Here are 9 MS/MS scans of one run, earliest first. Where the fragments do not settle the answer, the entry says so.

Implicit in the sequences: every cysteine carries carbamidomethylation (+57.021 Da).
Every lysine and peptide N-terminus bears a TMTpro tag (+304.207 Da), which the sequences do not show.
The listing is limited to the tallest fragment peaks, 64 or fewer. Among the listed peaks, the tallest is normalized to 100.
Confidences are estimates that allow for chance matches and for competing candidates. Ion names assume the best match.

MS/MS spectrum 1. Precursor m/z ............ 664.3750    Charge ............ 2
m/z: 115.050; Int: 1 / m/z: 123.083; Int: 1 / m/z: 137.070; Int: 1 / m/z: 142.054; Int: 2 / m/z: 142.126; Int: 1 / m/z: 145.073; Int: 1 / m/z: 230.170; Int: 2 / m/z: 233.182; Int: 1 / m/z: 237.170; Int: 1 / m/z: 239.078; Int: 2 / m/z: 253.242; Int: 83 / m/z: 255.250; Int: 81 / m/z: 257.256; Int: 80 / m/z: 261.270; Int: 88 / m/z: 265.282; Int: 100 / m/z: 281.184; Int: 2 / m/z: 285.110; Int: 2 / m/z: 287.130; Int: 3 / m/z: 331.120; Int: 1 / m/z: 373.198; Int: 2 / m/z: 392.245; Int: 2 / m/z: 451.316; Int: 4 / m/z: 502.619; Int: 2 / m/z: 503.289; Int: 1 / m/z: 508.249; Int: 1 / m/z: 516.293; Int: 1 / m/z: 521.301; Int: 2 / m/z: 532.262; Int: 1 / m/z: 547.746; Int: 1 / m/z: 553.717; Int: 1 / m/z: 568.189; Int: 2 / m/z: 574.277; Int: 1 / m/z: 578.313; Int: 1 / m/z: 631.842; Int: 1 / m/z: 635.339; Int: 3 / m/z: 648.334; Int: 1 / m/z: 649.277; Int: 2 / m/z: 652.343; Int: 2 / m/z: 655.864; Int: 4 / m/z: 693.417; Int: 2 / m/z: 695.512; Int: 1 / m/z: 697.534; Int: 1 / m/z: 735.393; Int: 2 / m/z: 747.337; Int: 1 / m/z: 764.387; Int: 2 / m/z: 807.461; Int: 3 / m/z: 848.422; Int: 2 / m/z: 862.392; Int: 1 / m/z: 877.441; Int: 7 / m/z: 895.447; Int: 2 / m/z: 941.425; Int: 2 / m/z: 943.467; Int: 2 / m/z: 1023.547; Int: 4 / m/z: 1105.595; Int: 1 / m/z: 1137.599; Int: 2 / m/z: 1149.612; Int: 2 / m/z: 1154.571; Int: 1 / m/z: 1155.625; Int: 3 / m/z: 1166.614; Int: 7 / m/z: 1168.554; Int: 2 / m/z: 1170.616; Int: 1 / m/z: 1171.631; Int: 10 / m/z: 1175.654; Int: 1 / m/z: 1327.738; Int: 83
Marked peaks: 392.245: b1+, 451.316: y1+, 578.313: b3+, 635.339: b4+, 655.864: prec-NH3++, 693.417: y4+, 807.461: y6+, 877.441: b7+, 1327.738: prec+
Match: SEGGQGGK
How sure: strong

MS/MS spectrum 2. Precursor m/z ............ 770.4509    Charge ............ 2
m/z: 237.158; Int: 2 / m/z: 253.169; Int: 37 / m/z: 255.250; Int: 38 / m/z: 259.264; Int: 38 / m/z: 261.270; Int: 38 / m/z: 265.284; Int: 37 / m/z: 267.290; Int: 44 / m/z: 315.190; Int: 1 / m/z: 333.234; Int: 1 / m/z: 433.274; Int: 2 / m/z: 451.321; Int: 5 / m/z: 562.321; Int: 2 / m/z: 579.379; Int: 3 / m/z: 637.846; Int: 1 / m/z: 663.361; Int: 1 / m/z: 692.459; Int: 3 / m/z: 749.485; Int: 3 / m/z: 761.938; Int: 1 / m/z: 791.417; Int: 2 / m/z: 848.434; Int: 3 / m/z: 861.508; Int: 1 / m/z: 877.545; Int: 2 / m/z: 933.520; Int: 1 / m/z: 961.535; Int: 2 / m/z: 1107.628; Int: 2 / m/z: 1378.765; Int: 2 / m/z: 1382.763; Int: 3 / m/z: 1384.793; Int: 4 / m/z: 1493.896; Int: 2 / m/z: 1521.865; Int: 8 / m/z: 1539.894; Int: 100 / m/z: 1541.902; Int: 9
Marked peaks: 433.274: b1+, 451.321: y1+, 562.321: b2+, 579.379: y2+, 663.361: b3+, 692.459: y3+, 749.485: y4+, 761.938: prec-NH3++, 791.417: b4+, 848.434: b5+, 877.545: y5+, 961.535: b6+, 1107.628: y7+, 1539.894: prec+
Match: QETQGLQK
How sure: strong

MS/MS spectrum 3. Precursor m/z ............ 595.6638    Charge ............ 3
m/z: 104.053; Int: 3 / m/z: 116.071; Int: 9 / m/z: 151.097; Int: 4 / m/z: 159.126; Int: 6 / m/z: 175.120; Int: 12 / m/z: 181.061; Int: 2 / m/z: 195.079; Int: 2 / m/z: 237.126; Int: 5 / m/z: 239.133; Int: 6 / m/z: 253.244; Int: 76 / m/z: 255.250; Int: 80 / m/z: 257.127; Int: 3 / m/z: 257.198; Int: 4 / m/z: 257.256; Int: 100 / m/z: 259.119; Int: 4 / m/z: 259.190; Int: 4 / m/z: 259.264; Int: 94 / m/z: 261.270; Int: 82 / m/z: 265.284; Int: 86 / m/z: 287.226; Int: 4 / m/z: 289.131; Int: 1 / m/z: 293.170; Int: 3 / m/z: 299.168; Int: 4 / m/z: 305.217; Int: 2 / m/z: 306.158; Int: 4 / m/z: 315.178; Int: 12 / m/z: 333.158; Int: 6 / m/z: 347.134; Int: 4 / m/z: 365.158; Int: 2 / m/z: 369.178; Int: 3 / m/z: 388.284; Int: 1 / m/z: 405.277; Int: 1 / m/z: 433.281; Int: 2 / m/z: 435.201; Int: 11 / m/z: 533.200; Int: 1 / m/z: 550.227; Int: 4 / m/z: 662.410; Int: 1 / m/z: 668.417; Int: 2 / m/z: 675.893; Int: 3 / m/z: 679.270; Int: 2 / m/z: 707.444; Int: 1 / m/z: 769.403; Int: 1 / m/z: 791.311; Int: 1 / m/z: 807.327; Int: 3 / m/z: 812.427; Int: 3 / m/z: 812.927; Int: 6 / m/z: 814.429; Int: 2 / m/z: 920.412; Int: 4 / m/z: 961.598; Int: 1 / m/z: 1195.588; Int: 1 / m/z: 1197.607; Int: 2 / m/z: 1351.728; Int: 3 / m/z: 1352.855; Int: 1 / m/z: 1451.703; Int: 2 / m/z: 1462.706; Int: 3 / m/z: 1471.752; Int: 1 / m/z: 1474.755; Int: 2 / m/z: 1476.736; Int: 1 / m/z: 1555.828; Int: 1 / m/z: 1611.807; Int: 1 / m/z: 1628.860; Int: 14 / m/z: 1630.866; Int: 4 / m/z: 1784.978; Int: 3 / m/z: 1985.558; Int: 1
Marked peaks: 104.053: M immonium, 175.120: y1+, 289.131: y2-NH3+, 306.158: y2+, 405.277: a1+, 435.201: y3+, 533.200: y4-NH3+, 550.227: y4+, 675.893: b6++, 679.270: y5+, 807.327: y6+, 920.412: y7+, 1784.978: prec+
Match: QKLQEDEMR
How sure: strong

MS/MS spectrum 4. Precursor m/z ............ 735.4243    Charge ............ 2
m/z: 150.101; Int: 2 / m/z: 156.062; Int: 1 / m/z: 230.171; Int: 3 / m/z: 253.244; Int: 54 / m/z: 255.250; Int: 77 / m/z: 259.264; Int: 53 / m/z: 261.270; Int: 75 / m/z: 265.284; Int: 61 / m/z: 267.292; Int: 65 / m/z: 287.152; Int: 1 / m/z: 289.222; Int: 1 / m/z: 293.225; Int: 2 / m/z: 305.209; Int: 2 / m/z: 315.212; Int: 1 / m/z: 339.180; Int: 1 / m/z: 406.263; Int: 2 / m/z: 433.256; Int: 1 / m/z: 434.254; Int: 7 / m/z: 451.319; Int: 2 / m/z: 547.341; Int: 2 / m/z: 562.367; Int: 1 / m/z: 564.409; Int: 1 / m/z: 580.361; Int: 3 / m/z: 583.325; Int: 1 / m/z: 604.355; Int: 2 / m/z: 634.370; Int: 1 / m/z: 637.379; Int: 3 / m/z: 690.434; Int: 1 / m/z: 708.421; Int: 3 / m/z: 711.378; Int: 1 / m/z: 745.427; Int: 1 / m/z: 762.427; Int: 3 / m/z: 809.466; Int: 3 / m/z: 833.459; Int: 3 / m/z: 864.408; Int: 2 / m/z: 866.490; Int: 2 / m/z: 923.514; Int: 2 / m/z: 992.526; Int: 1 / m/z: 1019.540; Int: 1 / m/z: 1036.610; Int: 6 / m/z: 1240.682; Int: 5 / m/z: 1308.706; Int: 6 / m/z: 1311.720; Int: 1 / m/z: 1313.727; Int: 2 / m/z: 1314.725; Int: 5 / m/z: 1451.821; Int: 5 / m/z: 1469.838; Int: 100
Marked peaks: 406.263: a1+, 434.254: b1+, 451.319: y1+, 547.341: b2+, 580.361: y2+, 604.355: b3+, 637.379: y3+, 708.421: y4+, 762.427: b5+, 809.466: y5+, 833.459: b6+, 866.490: y6+, 923.514: y7+, 1019.540: b8+, 1036.610: y8+, 1469.838: prec+
Match: ELGGTAGEK
How sure: strong

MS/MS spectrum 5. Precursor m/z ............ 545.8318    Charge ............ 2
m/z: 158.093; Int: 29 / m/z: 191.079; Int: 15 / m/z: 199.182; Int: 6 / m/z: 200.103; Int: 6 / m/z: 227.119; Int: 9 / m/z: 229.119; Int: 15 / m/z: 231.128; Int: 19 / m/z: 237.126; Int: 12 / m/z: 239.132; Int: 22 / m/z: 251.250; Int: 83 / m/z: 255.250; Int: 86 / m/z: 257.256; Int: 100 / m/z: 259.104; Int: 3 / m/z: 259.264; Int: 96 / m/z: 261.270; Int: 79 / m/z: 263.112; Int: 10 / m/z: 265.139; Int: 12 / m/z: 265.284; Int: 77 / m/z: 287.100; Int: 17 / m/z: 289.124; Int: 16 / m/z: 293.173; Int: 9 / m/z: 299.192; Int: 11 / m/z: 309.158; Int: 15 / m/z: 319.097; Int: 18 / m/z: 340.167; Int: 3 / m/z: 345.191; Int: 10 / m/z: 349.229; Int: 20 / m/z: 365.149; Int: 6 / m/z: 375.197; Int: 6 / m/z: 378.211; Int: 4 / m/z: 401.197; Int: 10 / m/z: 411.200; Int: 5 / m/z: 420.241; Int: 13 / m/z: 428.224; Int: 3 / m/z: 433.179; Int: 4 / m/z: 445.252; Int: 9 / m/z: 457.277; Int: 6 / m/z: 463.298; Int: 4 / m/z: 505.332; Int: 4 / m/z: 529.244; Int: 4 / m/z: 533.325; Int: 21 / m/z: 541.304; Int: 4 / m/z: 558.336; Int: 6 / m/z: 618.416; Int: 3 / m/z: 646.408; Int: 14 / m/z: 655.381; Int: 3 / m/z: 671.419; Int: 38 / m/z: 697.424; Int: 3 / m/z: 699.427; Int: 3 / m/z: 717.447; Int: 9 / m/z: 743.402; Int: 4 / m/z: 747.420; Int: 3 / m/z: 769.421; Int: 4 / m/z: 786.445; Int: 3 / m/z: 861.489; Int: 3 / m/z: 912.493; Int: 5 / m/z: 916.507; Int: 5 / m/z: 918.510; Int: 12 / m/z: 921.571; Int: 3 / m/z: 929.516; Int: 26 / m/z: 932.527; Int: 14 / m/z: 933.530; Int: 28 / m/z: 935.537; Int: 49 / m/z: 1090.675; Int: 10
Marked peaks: 158.093: y1-NH3+, 420.241: b1+, 428.224: y4-NH3+, 445.252: y4+, 505.332: a2+, 533.325: b2+, 541.304: y5-NH3+, 558.336: y5+, 618.416: a3+, 646.408: b3+, 671.419: y6+, 717.447: b4+
Match: DLIAQAR
How sure: moderate
Close rivals: DLLAQAR - very weak

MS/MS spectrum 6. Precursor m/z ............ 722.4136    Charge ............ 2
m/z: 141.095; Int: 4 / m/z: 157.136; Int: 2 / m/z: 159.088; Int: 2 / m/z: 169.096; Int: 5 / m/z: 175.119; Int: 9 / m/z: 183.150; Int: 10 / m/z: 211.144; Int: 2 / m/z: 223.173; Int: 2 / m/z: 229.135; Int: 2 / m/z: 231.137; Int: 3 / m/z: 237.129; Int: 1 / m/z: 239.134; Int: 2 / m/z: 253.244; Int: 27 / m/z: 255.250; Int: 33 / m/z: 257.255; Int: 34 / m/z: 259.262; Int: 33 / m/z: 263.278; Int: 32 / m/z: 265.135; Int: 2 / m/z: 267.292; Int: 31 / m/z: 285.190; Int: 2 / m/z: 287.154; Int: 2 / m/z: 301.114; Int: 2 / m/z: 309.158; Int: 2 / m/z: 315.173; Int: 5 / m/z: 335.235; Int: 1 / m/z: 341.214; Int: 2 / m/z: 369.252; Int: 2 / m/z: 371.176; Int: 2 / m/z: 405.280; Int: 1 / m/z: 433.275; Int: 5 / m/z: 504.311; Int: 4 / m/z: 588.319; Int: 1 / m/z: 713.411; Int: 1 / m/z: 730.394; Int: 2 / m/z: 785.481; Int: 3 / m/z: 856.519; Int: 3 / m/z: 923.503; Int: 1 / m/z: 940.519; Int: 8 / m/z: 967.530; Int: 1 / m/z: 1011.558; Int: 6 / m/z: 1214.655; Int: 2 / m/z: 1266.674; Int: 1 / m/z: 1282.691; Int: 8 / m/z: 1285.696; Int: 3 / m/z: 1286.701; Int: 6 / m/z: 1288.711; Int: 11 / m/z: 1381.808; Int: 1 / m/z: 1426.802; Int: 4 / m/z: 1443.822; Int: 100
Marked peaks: 175.119: y1+, 405.280: a1+, 433.275: b1+, 504.311: b2+, 588.319: y5+, 713.411: prec-H2O++, 730.394: y7+, 785.481: b5+, 856.519: b6+, 923.503: y9-NH3+, 940.519: y9+, 1011.558: y10+, 1443.822: prec+
Match: QAPIAALGQDR
How sure: strong

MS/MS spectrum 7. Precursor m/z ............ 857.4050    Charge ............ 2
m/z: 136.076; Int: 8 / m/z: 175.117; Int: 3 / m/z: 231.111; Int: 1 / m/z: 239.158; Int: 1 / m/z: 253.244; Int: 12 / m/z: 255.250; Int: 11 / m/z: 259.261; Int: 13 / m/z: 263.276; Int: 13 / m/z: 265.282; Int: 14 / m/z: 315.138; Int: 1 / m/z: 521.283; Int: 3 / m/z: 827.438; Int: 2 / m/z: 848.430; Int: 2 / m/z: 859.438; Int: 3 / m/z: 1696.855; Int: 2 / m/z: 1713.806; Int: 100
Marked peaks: 136.076: Y immonium, 175.117: y1+, 521.283: y4+, 1713.806: prec+
Match: YDSSSYADQFAR
How sure: weak

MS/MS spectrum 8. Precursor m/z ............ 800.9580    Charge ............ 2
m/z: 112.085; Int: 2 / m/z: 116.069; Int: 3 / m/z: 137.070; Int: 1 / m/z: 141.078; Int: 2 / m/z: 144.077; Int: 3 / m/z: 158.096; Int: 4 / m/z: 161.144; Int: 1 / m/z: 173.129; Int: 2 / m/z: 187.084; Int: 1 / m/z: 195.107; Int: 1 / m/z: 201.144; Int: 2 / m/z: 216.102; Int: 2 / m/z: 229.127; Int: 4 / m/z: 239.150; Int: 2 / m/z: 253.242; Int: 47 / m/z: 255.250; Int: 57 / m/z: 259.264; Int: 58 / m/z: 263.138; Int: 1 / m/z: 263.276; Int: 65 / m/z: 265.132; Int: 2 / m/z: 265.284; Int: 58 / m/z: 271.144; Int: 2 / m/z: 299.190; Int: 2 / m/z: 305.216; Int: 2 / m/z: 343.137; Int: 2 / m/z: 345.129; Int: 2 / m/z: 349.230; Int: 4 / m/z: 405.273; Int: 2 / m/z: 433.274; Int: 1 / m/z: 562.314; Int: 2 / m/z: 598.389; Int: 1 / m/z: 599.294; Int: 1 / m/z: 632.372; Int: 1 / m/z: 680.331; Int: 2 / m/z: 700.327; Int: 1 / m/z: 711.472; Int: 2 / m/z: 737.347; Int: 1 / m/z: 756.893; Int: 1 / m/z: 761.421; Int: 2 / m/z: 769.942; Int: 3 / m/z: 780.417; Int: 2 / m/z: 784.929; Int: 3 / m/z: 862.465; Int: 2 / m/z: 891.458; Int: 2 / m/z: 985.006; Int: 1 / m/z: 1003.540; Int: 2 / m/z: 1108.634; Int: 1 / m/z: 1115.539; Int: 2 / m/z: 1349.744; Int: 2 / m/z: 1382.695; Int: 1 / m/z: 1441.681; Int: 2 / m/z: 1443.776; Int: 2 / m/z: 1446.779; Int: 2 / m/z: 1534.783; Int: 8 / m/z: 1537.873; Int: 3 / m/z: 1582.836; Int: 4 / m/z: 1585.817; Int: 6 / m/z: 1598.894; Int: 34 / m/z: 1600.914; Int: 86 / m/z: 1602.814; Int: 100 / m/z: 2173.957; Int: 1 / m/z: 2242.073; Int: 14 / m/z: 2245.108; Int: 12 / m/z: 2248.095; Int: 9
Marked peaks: 305.216: tag ion, 433.274: b1+, 562.314: b2+, 598.389: y2+, 711.472: y3+, 1003.540: b6+, 1600.914: prec+
Match: QEAQELFK
How sure: strong

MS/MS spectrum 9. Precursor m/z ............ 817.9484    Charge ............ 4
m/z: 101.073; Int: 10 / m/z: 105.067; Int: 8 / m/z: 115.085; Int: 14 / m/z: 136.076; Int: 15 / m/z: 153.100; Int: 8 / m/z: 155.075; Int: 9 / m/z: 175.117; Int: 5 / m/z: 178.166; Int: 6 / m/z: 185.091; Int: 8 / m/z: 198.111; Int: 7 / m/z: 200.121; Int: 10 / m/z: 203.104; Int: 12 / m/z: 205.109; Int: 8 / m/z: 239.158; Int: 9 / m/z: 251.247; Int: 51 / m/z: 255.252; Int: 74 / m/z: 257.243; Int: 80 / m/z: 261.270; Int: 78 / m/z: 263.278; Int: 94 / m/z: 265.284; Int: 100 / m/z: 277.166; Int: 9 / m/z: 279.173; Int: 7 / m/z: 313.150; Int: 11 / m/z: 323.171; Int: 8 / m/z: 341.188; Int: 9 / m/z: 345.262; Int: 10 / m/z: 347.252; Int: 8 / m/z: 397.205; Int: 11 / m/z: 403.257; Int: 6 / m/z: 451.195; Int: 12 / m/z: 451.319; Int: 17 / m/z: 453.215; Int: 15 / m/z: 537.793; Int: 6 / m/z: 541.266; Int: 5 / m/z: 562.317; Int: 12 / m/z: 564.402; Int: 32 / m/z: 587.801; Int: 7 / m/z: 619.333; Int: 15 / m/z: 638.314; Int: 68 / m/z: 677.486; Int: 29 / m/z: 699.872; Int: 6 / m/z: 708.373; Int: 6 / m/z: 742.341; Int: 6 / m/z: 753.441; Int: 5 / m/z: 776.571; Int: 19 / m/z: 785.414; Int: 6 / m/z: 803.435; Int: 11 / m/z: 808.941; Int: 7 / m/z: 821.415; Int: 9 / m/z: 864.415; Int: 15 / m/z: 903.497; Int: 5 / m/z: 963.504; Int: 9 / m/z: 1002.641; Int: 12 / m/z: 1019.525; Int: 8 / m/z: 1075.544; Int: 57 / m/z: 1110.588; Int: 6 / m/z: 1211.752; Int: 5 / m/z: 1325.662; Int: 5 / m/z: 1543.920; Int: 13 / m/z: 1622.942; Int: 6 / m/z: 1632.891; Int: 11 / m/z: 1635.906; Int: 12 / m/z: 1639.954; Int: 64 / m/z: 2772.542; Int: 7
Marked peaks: 313.150: PQS internal, 323.171: PPQ internal, 451.319: y1+, 562.317: b2+, 564.402: y2+, 619.333: b3+, 638.314: PPQSLD internal, 677.486: y3+, 776.571: y4+, 785.414: b5-H2O+, 803.435: b5+, 1002.641: y6+, 1075.544: b8+, 1622.942: y12-NH3+, 1639.954: y12+
Match: QEGPSSQGVQLDVPPQSLDPEVLLK
How sure: strong

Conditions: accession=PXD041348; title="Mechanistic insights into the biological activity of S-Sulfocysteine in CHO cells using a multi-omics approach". The sample material stems from Cricetulus griseus. Experimental condition: run type: fraction series; strain: CHO-K1 GS; material: cells; extract: tryptic peptides, high pH reversed-phase fraction; fraction: fraction 2. Cleaved with trypsin. Data were collected on timsTOF Pro.